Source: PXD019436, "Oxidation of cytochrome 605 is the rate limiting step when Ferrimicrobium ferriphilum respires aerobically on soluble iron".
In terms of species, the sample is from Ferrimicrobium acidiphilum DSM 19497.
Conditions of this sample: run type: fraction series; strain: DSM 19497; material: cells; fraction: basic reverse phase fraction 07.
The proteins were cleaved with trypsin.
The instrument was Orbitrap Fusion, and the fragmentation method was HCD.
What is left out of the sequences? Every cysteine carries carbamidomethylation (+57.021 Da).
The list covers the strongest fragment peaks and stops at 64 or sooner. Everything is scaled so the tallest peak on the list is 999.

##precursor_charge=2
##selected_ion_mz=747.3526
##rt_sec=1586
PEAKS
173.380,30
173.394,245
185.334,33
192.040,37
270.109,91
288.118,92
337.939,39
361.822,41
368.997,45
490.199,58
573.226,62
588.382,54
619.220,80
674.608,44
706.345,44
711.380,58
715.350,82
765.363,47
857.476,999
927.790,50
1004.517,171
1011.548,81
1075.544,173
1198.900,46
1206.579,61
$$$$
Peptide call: GTEMAM(+15.99)PGDNITIK
Reliability: fairly confident
Calculated monoisotopic mass: 1492.6902 Da
Explained intensity: 67%
Backbone bonds with an ion: 5 of 13
Protein: Elongation factor Tu (tuf, A0A0D8FWX0)
Position in protein: 348-361
Organism: Ferrimicrobium acidiphilum
Observed mass: 1492.691 Da
Residues the ladder does not order: G1-E3, P7-D9, N10-K14
Peak identities: 857.48 [y8], 1075.54 [y10], 1004.52 [y9], 288.12 [b3], 270.11 [b3-H2O], 1011.55 [y10-CH4SO], 619.22 [b6-H2O], 1206.58 [y11], 490.20 [b5], 588.38 [y5]